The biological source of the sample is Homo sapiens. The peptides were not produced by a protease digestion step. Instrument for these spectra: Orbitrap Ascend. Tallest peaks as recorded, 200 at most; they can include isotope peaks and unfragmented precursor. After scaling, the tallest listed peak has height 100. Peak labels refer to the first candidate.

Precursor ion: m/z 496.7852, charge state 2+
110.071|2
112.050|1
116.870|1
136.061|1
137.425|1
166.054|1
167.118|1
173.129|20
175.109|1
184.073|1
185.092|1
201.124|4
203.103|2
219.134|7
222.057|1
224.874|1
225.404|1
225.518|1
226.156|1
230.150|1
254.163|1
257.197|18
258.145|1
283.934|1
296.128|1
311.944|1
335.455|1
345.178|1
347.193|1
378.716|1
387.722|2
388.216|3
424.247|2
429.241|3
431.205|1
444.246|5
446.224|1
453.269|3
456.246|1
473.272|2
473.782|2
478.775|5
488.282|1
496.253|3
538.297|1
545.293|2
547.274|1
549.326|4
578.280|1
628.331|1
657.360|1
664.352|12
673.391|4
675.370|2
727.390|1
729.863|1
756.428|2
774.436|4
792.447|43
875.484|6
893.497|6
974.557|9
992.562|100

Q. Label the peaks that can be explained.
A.
219.134	y2 +TV
549.326	y5 +TKT
664.352	y6 +D
792.447	y7 +K
453.269	y8++ +L
201.124	b2 +SL
444.246	b4 +KD
545.293	b5 +T
673.391	b6 +K
774.436	b7 +T
387.722	b7++
875.484	b8 +T
388.216	y7-NH3++
756.428	b7-H2O
378.716	b7-H2O++
429.241	b8-H2O++
173.129	a2
992.562	parent
175.109	internal TT-CO
185.092	internal TT-H2O
203.103	internal TT
230.150	internal TK
345.178	internal KDT
446.224	internal DTKT
473.272	internal KDTK

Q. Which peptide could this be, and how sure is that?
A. SLKDTKTTV 99%

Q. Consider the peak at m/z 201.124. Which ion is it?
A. m/z 201.124 is b2: the first 2 residues (SL), charge 1+.

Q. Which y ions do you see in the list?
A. y2, y5, y6, y7 and y8.